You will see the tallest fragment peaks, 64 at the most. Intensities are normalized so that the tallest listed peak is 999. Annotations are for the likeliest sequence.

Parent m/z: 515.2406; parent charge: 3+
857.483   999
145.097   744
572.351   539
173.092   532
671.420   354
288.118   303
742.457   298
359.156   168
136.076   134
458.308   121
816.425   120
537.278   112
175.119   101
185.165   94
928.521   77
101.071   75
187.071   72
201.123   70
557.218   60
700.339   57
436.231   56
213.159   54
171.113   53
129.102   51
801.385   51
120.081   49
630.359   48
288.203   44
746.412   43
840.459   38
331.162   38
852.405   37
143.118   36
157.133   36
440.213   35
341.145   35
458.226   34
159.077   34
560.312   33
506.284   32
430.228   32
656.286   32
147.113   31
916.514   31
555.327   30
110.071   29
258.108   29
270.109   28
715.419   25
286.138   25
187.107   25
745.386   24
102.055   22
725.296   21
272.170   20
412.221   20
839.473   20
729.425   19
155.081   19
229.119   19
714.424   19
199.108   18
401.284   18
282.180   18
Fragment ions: 175.119 y1 +R, 436.231 y3 +FN, 537.278 y4 +T, 700.339 y5 +Y, 801.385 y6 +T, 199.108 b2 +TP, 557.218 b5 +EDN, 656.286 b6 +V, 171.113 a2, 102.055 Imm-E, 120.081 Imm-F, 136.076 Imm-Y
Shortlist:
- TPEDNVSTYTFNR (prob. 0.90)
Calculated monoisotopic mass: 1542.6951 Da; Precursor error: +3.2 ppm; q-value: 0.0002; Order not shown by the fragments: T1-P2, E3-N5, F11-N12
Probable co-eluting peptide: TADAVNGLLR/2 at m/z 515.29, with 173.092 b2, 288.118 b3, 288.203 y2, 359.156 b4, 401.284 y3, 458.226 b5, 458.308 y4, 572.351 y5, 671.420 y6, 742.457 y7, 857.483 y8, 928.521 y9

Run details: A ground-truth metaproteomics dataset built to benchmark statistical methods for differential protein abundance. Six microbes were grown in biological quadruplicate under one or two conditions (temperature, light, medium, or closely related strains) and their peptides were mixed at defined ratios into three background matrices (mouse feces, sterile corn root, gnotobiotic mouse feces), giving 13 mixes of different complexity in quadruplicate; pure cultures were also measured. Cleavage enzyme: trypsin. Recorded with HCD fragmentation (instrument: Orbitrap Exploris 480).